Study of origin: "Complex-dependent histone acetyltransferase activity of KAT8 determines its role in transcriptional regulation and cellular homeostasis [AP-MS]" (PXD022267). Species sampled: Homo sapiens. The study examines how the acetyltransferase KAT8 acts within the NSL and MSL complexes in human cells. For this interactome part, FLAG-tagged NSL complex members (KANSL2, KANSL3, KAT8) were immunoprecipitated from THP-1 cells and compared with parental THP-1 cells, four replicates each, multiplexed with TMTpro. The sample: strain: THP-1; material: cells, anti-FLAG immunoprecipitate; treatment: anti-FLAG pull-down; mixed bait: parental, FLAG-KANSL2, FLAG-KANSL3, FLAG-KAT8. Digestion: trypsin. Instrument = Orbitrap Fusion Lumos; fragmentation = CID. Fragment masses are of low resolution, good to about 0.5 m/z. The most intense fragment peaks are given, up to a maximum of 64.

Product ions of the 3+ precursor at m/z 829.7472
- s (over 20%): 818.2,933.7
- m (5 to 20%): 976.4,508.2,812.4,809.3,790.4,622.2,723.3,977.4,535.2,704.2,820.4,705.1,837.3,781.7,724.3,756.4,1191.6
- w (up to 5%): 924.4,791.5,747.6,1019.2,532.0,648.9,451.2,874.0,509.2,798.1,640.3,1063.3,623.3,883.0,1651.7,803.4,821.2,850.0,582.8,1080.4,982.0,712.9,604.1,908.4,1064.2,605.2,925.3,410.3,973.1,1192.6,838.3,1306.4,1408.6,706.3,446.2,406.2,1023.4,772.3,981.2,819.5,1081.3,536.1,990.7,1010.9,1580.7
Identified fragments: 451.2 y1; 508.2 y2; 622.2 y3; 723.3 y4; 837.3 y5; 908.4 y6; 1023.4 y7; 1080.4 y8; 648.9 y10^2+; 712.9 y11^2+; 756.4 y12^2+; 406.2 b1; 535.2 b2; 790.4 b5; 976.4 b6; 1191.6 b8; 1306.4 b9; 933.7 b15^2+; 820.4 y5-NH3; 772.3 b5-H2O; 924.4 b15-H2O^2+; 509.2 y2 iso1; 536.1 b2 iso1; 623.3 y3 iso1; 724.3 y4 iso1; 791.5 b5 iso1; 821.2 y5-NH3 iso1; 838.3 y5 iso1; 977.4 b6 iso1; 1081.3 y8 iso1; 1192.6 b8 iso1
Best match: [TMTpro]-TEPSAWSQDTGDANTNGK[TMTpro]
Certainty: 99%
Could also be: none in contention
PTMs: a TMTpro tag on the N-terminus and a TMTpro tag on K18
Formula: C92[13C]14H165N25[15N]4O39
Bonds covered: 15 of 17
Source protein: Protein LYRIC (MTDH, Q86UE4)
Taxon: Homo sapiens
Measured neutral mass: 2486.220 Da